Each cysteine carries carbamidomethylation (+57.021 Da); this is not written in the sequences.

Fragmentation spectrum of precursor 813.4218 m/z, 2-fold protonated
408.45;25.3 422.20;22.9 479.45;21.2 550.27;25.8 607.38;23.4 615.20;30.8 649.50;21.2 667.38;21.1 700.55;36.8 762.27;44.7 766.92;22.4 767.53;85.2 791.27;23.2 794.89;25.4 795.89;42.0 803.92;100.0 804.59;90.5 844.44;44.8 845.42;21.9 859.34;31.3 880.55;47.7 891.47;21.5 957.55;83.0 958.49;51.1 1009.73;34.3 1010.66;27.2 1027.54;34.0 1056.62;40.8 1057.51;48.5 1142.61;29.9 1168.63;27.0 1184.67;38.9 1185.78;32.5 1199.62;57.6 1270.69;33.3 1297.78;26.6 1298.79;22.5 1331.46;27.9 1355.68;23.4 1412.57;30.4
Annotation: 408.45: y3, 479.45: y4, 607.38: y5, 700.55: y12(2+), 767.53: y6, 804.59: precursor-H2O(2+), 859.34: b8, 880.55: y7, 1027.54: y8, 1142.61: y9, 1199.62: y10, 1270.69: y11
Top candidate: LLEAGDFICQALNR[Label:13C(6)], 99%
Elemental formula: C64[13C]6H114N20O22S
Calculated monoisotopic mass: 1624.8339 Da
Precursor mass error: -3.0 ppm
Matched intensity: 34%
Bonds covered: 10 of 13
Organism: Mus musculus
Observed mass: 1624.829 Da
Order not fixed by the main ion series: L12-R14

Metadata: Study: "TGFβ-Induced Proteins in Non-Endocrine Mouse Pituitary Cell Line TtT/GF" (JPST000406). Sampled organism(s): Mus musculus. Recorded for this sample: strain: TtT/GF; material: cultured cells; silac mix: vehicle (light) and TGFβ (heavy); fraction: fraction 3. The protease here was trypsin. Tandem mass spectra were obtained on LTQ Orbitrap. Fragment m/z values are accurate only to about 0.5.